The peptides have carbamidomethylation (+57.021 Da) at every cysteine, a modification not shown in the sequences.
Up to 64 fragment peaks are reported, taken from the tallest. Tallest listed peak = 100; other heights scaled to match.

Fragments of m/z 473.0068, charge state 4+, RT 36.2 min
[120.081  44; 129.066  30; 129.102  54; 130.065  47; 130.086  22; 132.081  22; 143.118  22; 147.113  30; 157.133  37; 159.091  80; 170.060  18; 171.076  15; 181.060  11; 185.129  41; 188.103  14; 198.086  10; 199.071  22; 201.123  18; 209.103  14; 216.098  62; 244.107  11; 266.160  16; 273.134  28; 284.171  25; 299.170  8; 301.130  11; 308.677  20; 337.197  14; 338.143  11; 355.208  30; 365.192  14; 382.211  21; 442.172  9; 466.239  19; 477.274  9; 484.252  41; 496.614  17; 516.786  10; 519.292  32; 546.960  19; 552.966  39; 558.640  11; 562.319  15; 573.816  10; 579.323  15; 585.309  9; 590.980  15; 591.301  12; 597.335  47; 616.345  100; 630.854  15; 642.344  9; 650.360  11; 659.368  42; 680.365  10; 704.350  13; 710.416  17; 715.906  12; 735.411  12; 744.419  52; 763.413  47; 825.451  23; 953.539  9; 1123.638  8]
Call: TNWGIGHGIKDILEAHK
Certainty: very high, 99%
Modifications: none
Elemental formula: C85H133N25O24
Monoisotopic mass: 1887.9955 Da
Precursor mass error: +1.4 ppm
Intensity explained: 56%
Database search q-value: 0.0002
Precursor neutral mass: 1887.998 Da
Order not fixed by the main ion series: T1-N2, G8-I9
Fragment assignments:
159.09: imm W
216.10: b2
129.10: y1-H2O
744.42: y14++
597.34: y5
659.37: y12++
484.25: y4
147.11: y1
355.21: y3
273.13: int NW-CO
284.17: y2
825.45: y7
130.09: y1-NH3
199.07: b2-NH3
466.24: y4-H2O
496.61: y14+++
710.42: y6
266.16: y2-H2O
630.85: y11++
562.32: y10++
579.32: y5-H2O
209.10: int AH
337.20: y3-H2O
365.19: int GIGH
188.10: a2
715.91: y13++
735.41: y14-H2O++
301.13: int NW
558.64: y15+++
338.14: int EAH
244.11: int WG
650.36: y12-H2O++
198.09: b2-H2O
477.27: y8++
953.54: y8
442.17: b4-NH3
1123.64: y10
299.17: y5++

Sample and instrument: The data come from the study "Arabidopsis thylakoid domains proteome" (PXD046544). Sample organism: Arabidopsis thaliana. Sample details: strain: Col-0; genotype: wild type; material: thylakoid stroma lamellae fraction. Digestion of the proteins employed trypsin. Fragmentation: HCD; instrument: Q Exactive.